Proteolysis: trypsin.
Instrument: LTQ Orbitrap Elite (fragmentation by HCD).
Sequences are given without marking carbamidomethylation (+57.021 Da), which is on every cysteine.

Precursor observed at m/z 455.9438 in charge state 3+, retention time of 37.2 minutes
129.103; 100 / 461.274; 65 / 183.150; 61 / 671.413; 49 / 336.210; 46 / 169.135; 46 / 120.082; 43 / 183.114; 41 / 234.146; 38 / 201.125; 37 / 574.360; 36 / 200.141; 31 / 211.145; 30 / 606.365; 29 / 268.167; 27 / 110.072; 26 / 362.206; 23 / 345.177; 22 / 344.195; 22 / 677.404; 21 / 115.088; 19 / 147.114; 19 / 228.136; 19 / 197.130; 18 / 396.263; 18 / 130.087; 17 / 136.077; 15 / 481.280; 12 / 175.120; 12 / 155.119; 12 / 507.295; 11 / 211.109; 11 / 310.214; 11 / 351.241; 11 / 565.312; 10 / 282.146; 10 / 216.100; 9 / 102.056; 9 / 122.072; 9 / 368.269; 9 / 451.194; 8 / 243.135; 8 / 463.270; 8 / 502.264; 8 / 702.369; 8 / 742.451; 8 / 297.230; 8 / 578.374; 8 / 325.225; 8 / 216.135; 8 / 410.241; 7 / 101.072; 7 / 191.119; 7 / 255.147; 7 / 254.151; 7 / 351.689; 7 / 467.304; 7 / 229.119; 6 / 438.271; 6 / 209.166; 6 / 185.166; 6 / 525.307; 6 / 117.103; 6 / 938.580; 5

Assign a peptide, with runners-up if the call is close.
EVAKPVAPIVQSK
Reliability: very high

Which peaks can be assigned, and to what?
ion	m/z
y1-H2O	129.103
y4	461.274
int PI-CO	183.150
y6	671.413
y6++	336.210
int PV-CO	169.135
y2	234.146
a2	201.125
y5	574.360
int AK	200.141
int PI	211.145
b6-H2O	606.365
int PVA	268.167
y3	362.206
y3-NH3	345.177
y3-H2O	344.195
b7-H2O	677.404
y1	147.114
int VQ	228.136
int PV	197.130
int VAKP	396.263
y1-NH3	130.087
b5-H2O	507.295
b2-H2O	211.109
int PIV	310.214
b3-H2O	282.146
int QS	216.100
a1	102.056
y7	742.451
int KPV	325.225
y2-H2O	216.135
b4-H2O	410.241
Q immonium	101.072
b5-H2O++	254.151
b2	229.119
int PIVQ	438.271
b5	525.307
y9	938.580

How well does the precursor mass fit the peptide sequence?
Against the calculated m/z of 455.9415, the error is +5.0 ppm.